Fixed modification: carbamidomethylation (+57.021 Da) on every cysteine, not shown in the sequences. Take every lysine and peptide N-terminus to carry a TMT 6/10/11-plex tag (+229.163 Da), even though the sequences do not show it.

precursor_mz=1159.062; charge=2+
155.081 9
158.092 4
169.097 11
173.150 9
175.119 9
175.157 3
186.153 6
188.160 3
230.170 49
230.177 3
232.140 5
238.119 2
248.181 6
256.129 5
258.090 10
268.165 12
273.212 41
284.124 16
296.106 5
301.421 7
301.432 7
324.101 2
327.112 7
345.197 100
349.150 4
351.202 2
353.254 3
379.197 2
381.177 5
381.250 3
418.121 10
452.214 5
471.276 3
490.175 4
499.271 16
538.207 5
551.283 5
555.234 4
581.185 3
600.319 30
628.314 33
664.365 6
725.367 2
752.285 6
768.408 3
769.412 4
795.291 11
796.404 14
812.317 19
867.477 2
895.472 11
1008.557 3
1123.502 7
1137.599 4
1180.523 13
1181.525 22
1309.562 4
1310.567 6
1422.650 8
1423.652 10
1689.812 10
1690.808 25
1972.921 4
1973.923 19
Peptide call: DPGEPAVLEGPTLPCCYGR
Reliability: near certain, 99%
PTMs: only the fixed ones; Formula: C97[13C]4H158N25[15N]O32S2; Cleavages seen: 13 of 18; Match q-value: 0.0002; Protein match: Protein bassoon (Bsn, O88737); Position in protein: 3278-3296
What each peak is: y1 +R at 175.12 | y2 +G at 232.14 | y4 +CY at 555.23 | y6 +PC at 812.32 | y9 +PTL at 1123.50 | y10 +G at 1180.52 | y11 +E at 1309.56 | y12 +L at 1422.65 | y15 +PAV at 1689.81 | y18 +PGE at 1972.92 | b1 +D at 345.20 | b3 +PG at 499.27 | b4 +E at 628.31 | b5 +P at 725.37 | b6 +A at 796.40 | b7 +V at 895.47 | b8 +L at 1008.56 | b9 +E at 1137.60 | y1-NH3 at 158.09 | y4-NH3 at 538.21 | y6-NH3 at 795.29 | a3 at 471.28 | a4 at 600.32 | a6 at 768.41 | a7 at 867.48 | internal PG at 155.08 | internal PA at 169.10 | internal GPT-H2O at 238.12 | internal GPT at 256.13 | internal PC at 258.09 | internal PAV at 268.17 | internal PGE at 284.12 | internal CY-CO at 296.11 | internal CY at 324.10 | internal PGEP at 381.18 | internal PAVL at 381.25 | internal PCC at 418.12 | internal PGEPA at 452.21 | internal PGEPAV at 551.28 | internal PCCY at 581.19 | tag ion at 230.17 | y11 M+1 at 1310.57 | y12 M+1 at 1423.65

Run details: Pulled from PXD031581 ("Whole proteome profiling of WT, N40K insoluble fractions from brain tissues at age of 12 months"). The origin of the sample is Mus musculus. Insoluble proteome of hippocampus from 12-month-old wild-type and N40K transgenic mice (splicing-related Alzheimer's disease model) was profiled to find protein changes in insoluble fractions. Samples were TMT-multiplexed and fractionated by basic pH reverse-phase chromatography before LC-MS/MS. Digest: trypsin. Spectra from Q Exactive HF, fragmentation method HCD.